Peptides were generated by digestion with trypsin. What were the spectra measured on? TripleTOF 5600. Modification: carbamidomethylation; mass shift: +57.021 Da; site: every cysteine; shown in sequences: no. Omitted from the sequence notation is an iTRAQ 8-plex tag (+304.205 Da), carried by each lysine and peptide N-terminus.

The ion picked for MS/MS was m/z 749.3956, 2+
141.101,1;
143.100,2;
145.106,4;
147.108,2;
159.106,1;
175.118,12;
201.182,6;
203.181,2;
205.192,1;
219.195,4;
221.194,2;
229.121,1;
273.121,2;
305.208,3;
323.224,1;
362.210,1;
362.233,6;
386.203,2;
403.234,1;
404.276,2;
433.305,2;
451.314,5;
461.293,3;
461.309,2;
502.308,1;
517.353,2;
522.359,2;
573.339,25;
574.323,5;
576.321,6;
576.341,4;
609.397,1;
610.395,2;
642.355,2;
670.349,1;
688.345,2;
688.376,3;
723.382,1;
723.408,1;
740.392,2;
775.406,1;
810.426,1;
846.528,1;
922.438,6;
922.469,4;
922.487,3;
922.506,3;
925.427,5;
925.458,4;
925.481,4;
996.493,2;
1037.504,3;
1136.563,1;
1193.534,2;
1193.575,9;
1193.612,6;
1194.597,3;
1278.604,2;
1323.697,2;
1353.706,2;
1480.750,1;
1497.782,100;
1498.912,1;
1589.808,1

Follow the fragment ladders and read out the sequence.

The neutral mass of the precursor (m/z 749.3956, 2+) is 1496.777 Da.

Stepping through the y ions from the C-terminus, beginning from water plus a proton (19.018):
y1 175.118: +156.100 = R
y3 403.234: +228.116 = possibly D + L/I, or E + V (order not shown)
y4 502.308: +99.074 = V
y5 573.339: +71.031 = A
y6 688.376: +115.037 = a gap consistent with D
y7 775.406: +87.030 = S
y8 922.469: +147.063 = F
y9 1037.504: +115.035 = D
y10 1136.563: +99.059 = V
MH+ minus the last y ion: 361.22 = G with the terminal +304.21

b series from the N-terminal end, starting value H+ (1.007):
b1 362.233: +361.226 = G with the terminal +304.21
b2 461.309: +99.076 = V
b3 576.321: +115.012 = D
b4 723.408: +147.087 = F
b5 810.426: +87.018 = S
b6 925.458: +115.032 = a gap consistent with D
b7 996.493: +71.035 = A

Result: GVDFS{115.032}AV{228.116}R, incomplete where a mass is shown.

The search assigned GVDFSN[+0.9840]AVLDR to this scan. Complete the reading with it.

N[+0.9840] weighs 115.027, for the gap of 115.032.
LD weighs 228.111, for the gap of 228.116.
Its calculated mass is 1496.778 Da, and the precursor gives 1496.777.

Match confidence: firm, 99%
What each peak is: y1+ 175.118, y2-NH3+ 273.121, b1+ 362.233, y3-NH3+ 386.203, y3+ 403.234, a2+ 433.305, b2+ 461.309, y4+ 502.308, y5+ 573.339, b3+ 576.321, y6-H2O+ 670.349, y6+ 688.376, b4+ 723.408, prec-H2O++ 740.392, y7+ 775.406, b5+ 810.426, y8+ 922.469, b6+ 925.458, b7+ 996.493, y9+ 1037.504, y10+ 1136.563, b10+ 1323.697